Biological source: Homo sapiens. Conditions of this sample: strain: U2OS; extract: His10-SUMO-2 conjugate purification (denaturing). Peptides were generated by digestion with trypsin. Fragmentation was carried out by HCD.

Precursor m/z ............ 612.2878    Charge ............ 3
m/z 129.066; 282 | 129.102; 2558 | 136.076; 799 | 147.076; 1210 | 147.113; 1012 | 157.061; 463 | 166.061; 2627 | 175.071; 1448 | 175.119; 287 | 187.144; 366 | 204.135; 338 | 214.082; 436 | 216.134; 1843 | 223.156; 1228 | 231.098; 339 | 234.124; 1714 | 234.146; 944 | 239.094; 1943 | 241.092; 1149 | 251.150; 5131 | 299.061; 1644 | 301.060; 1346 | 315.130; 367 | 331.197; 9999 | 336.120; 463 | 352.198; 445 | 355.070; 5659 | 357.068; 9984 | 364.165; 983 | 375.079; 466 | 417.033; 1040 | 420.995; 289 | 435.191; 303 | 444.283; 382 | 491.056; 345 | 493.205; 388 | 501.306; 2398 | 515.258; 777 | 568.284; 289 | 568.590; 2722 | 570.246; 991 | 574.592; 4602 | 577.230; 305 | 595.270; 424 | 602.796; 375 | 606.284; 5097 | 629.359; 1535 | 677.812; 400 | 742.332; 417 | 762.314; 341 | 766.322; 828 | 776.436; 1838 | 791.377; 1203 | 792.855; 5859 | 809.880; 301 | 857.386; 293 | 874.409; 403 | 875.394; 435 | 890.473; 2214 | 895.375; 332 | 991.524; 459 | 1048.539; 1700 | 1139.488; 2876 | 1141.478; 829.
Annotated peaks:
129.102 y(1)-H2O
147.113 y(1)
204.135 y(2)
223.156 a(2)
251.150 b(2)
352.198 b(3)
364.165 y(3)
493.205 y(4)
570.246 y(9) 2+
574.592 y(14) 3+
677.812 y(11) 2+
742.332 y(12) 2+
766.322 y(6)
792.855 y(13) 2+
1139.488 y(9)
Putative peptide: IHTESKPFEC(+57.02)IEC(+57.02)GK
Posterior probability: 99%
Modifications: carbamidomethylation on C10 and carbamidomethylation on C13 | Formula: C78H123N21O26S2 | Theoretical neutral mass: 1833.8390 Da | Intensity explained: 28% | Bonds covered: 10 of 14 | Protein match: Zinc finger protein 134 (ZNF134, P52741) | Taxon: Homo sapiens | Residues the ladder does not order: S5-K6, P7-E9, C10-I11